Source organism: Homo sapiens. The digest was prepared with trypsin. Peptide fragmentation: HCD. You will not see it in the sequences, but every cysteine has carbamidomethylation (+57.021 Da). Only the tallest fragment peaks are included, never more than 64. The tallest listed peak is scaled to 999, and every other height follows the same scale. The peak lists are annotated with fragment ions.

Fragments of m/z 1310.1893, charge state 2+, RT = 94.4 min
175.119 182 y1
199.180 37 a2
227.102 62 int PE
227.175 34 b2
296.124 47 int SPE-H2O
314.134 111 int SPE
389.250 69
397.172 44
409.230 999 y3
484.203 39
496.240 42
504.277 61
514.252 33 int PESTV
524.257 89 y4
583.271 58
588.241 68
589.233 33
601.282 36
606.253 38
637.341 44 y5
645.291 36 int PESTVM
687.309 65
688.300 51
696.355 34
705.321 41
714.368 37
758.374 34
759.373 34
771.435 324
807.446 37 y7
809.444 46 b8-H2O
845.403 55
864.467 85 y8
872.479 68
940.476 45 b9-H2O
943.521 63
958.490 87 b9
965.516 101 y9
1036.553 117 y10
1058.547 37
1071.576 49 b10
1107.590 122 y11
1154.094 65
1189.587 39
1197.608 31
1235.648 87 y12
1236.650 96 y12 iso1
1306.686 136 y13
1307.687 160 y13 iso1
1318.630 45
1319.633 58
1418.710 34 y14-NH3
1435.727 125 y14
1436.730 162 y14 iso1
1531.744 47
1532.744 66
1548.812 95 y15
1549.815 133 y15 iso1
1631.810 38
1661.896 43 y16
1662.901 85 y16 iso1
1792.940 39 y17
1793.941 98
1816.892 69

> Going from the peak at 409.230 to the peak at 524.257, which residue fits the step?
A gap of 115.027 fits aspartate (D), residue mass 115.027.

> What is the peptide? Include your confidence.
LISPESTVMLLEAQAATGGIIDPHR, confident